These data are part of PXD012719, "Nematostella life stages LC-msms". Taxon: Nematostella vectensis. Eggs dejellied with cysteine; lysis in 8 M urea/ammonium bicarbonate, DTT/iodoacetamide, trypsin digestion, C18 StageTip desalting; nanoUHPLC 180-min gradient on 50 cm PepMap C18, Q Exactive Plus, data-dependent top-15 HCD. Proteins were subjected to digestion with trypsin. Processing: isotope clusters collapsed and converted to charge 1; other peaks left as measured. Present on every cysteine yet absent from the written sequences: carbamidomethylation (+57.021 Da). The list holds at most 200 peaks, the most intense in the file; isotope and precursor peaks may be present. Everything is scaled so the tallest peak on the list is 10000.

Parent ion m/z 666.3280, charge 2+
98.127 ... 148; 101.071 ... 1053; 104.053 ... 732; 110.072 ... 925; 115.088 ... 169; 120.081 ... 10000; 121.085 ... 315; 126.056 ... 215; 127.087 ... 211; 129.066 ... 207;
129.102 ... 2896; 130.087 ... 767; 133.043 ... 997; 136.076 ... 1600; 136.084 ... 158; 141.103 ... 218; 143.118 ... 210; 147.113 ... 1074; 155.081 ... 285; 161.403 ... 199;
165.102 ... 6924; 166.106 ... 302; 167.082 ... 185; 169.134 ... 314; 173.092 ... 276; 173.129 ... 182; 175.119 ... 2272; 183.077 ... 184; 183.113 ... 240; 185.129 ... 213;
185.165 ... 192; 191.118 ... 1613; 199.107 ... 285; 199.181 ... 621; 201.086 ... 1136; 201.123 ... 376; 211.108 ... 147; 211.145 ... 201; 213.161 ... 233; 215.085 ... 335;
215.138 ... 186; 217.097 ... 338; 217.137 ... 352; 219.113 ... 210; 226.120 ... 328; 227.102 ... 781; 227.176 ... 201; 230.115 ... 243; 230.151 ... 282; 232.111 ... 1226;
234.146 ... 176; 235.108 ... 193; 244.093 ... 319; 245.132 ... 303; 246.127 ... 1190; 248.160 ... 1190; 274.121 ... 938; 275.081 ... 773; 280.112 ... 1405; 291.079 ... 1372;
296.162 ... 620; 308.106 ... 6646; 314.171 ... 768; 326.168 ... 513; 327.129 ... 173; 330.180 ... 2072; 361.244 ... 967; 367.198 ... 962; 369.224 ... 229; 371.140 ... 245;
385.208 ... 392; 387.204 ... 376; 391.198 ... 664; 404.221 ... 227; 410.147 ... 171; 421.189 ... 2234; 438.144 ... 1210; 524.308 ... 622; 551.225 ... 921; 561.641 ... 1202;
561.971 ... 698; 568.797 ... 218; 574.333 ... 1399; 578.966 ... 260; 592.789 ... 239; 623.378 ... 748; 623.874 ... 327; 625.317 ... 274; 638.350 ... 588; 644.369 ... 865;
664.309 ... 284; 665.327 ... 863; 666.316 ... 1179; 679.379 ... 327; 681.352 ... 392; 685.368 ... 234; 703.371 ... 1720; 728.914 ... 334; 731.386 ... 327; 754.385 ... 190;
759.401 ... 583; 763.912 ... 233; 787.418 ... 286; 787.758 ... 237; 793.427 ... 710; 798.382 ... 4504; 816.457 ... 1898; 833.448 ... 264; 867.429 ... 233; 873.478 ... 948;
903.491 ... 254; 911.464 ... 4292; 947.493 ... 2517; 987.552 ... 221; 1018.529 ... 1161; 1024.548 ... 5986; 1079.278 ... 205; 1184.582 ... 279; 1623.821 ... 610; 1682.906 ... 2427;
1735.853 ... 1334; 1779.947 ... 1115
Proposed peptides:
1. FCLICNYLTK, very high, 99%
Modified residues: only the fixed ones; Monoisotopic mass: 1330.6414 Da; Cleavages seen: 9 of 9; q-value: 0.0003; Source protein: Activator 1 subunit 5 (NEMVEDRAFT_v1g166542, A7S523); Measured neutral mass: 1330.641 Da
Peak assignments: 120.08 -> imm(F), 121.09 -> imm(F) M+1, 129.10 -> y1-H2O, 130.09 -> y1-NH3, 133.04 -> imm(C(cam)), 136.08 -> imm(Y), 147.11 -> y1, 230.15 -> y2-H2O, 248.16 -> y2, 280.11 -> a2, 308.11 -> b2, 361.24 -> y3, 387.20 -> CLI internal, 391.20 -> NYL internal, 421.19 -> b3, 438.14 -> CNY internal, 524.31 -> y4, 551.23 -> ICNY internal, 592.79 -> y9^2+, 638.35 -> y5, 798.38 -> y6, 911.46 -> y7, 1024.55 -> y8, 1184.58 -> y9